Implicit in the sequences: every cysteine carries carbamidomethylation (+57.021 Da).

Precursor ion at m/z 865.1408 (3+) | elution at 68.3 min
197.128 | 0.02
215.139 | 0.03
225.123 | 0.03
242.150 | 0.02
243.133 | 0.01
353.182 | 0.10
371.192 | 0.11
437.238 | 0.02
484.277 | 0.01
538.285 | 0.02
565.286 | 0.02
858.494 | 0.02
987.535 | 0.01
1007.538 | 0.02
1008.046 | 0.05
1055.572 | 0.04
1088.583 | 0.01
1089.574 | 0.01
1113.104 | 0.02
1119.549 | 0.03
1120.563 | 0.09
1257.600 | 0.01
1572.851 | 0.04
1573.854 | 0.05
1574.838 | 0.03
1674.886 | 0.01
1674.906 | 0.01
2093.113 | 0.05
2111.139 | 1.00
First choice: ELQLPPLETPSATKTESATTLPIR
Estimated confidence: 90%
Calculated monoisotopic mass: 2592.4010 Da
Share of listed intensity explained: 30%
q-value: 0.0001
Protein match: Survival protein SurE-like phosphatase/nucleotidase domain-containing protein (SMACR_03377, A0A8S8ZWI1)
Precursor neutral mass: 2592.401 Da
Fragment ions:
- a2, 215.139
- b2-H2O, 225.123
- b2, 243.133
- b3-H2O, 353.182
- b3, 371.192
- internal PPLE, 437.238
- b4, 484.277
- internal PPLET, 538.285
- y8, 858.494
- y9, 987.535
- y20++, 1055.572
- y10, 1088.583
- y15, 1572.851
- y15 M+1, 1573.854
- y20-NH3, 2093.113

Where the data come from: In terms of species, the sample is from Sordaria macrospora. The sample: strain: R19027 (wild type); genotype: wild type; genome: PRJNA391581; material: mycelium; time: 7 days; medium: BMM liquid medium; method: trypsin digestion, pH 8. Protein cleavage by trypsin.